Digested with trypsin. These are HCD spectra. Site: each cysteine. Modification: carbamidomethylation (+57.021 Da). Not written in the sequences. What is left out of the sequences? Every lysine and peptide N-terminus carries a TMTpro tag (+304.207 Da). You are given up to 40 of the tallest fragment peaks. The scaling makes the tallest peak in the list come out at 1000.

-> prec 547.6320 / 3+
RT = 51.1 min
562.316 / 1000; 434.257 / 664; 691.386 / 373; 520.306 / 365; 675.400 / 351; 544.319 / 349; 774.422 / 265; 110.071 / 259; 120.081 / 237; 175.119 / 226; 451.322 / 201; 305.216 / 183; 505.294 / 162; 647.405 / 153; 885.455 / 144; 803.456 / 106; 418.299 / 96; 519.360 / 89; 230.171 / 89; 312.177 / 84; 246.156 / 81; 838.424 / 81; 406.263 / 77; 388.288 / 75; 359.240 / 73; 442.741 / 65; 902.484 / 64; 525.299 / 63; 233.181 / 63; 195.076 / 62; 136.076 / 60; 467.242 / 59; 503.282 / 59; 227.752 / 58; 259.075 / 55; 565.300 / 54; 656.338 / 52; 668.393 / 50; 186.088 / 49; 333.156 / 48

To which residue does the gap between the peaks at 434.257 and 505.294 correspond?
That is a gap of 71.037, so it matches alanine (A) (residue mass 71.037).

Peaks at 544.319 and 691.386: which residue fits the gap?
Difference 147.067, in line with phenylalanine (F) (residue mass 147.068).

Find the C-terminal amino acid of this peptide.
Arginine (R)

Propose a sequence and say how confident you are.
EAGLQM(+15.99)FGQLAR (99%)

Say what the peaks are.
- y1, 175.12
- y2, 246.16
- y3, 359.24
- y5, 544.32
- y6, 691.39
- y7, 838.42
- b1, 434.26
- b2, 505.29
- b3, 562.32
- b4, 675.40
- b5, 803.46
- y7-64, 774.42
- y8-64, 902.48
- a1, 406.26
- a4, 647.41
- internal-GQ, 186.09
- internal-FGQ, 333.16
- F immonium, 120.08
- intact tag, 305.22

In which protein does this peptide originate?
Ubiquitin conjugation factor E4 A (UBE4A, Q14139), residues 833 to 844.

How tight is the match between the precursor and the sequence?
The calculated m/z comes out at 547.6298, for an error of +4.0 ppm.

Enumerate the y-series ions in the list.
y1, y2, y3, y5, y6 and y7.

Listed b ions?
b1, b2, b3, b4 and b5.